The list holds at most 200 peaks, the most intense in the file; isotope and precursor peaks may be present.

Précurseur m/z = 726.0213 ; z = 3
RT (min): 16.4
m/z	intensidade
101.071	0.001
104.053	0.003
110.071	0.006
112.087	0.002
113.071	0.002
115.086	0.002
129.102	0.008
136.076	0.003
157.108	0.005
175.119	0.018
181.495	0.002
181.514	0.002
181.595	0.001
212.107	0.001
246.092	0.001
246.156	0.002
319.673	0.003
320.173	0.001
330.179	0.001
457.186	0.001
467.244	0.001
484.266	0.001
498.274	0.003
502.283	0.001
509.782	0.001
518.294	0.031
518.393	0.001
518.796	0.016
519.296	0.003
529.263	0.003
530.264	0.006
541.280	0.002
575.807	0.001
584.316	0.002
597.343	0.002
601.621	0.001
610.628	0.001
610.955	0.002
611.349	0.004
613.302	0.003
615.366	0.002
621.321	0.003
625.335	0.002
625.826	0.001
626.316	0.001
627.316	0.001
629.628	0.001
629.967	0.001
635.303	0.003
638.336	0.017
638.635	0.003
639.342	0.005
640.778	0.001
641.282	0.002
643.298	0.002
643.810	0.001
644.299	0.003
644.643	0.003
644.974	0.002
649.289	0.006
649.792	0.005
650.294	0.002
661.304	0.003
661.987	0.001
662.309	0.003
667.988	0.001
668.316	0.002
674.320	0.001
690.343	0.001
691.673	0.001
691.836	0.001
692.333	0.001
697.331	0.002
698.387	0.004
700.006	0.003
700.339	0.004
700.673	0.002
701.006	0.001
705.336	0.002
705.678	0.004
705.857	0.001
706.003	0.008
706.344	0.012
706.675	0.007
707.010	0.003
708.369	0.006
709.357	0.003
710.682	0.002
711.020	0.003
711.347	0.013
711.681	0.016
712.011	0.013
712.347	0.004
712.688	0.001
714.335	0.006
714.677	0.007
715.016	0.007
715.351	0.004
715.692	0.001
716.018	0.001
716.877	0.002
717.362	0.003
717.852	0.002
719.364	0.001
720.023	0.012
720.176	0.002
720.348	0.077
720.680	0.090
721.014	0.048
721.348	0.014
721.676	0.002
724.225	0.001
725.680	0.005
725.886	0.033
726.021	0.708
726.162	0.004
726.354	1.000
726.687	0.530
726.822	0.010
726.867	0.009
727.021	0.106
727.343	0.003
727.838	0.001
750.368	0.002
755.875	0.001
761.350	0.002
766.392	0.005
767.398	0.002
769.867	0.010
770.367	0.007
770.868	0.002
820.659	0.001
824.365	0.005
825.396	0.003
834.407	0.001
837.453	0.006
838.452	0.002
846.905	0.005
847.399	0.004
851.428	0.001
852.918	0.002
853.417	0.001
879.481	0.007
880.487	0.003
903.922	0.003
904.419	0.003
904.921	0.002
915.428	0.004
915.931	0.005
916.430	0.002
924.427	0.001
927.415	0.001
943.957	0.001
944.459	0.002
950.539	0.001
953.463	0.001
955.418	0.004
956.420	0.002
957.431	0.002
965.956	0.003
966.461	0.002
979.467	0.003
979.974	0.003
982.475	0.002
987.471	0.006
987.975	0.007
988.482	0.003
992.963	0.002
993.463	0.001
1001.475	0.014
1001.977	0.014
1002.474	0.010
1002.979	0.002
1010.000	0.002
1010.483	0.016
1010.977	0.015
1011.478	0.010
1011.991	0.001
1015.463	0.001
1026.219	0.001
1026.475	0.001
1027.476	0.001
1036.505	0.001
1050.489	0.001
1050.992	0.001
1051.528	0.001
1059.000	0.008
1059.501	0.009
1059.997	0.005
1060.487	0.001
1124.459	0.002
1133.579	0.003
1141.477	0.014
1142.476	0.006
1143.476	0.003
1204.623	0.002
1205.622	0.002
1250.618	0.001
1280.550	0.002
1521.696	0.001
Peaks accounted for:
175.12 → y1 +R
246.16 → y2 +A
484.27 → y4 +HT
541.28 → y5 +G
638.34 → y6 +P
319.67 → y6^2
766.39 → y7 +Q
879.48 → y8 +L
518.29 → y9^2 +R
575.81 → y10^2 +D
903.92 → y16^2
953.46 → y17^2 +V
1010.48 → y19^2 +GG
661.30 → b7
824.37 → b8 +Y
955.42 → b9 +M
1141.48 → b11 +AD
649.29 → b12^2 +R
769.87 → b14^2 +LQ
846.91 → b16^2 +PG
915.43 → b17^2 +H
965.96 → b18^2 +T
1001.48 → b19^2 +A
157.11 → y1-H2O
330.18 → y3-NH3
467.24 → y4-NH3
621.32 → y6-NH3
509.78 → y9-NH3^2
1133.58 → y10-NH3
1204.62 → y11-NH3
643.30 → b7-H2O
1124.46 → b11-NH3
1280.55 → b12-NH3
640.78 → b12-NH3^2
697.33 → b13-NH3^2
1521.70 → b14-NH3
761.35 → b14-NH3^2
992.96 → b19-NH3^2
927.42 → a9
720.02 → p-H2O^3
720.35 → p-NH3^3
726.02 → p^3
101.07 → Q immonium
104.05 → M immonium
110.07 → H immonium
112.09 → R-NH3 immonium
136.08 → Y immonium
320.17 → y6^2 13C
518.80 → y9^2 13C
519.30 → y9^2 13C2
639.34 → y6 13C
641.28 → b12-NH3^2 13C
649.79 → b12^2 13C
650.29 → b12^2 13C2
662.31 → b7 13C
720.68 → p-NH3^3 13C
721.01 → p-NH3^3 13C2
721.35 → p-NH3^3 13C3
726.35 → p^3 13C
726.69 → p^3 13C2
727.02 → p^3 13C3
767.40 → y7 13C
770.37 → b14^2 13C
770.87 → b14^2 13C2
847.40 → b16^2 13C
880.49 → y8 13C
904.42 → y16^2 13C
904.92 → y16^2 13C2
915.93 → b17^2 13C
916.43 → b17^2 13C2
956.42 → b9 13C
957.43 → b9 13C2
966.46 → b18^2 13C
993.46 → b19-NH3^2 13C
1001.98 → b19^2 13C
1002.47 → b19^2 13C2
1002.98 → b19^2 13C3
1010.98 → y19^2 13C
1011.48 → y19^2 13C2
1142.48 → b11 13C
1143.48 → b11 13C2
1205.62 → y11-NH3 13C
Rank 1: RGGVCSTYMADRLQPGHTAR (0.99)
Mods: none; Molecular formula: C89H146N32O28S2; Theoretical neutral mass: 2175.0426 Da; Error: -0.2 ppm; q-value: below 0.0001; Residues the ladder does not order: C5-T7

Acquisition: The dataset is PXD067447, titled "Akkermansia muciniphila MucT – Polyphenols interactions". The sample originates from Akkermansia muciniphila ATCC BAA-835. Cleaved with trypsin. Recorded with HCD fragmentation (instrument: Orbitrap Exploris 480).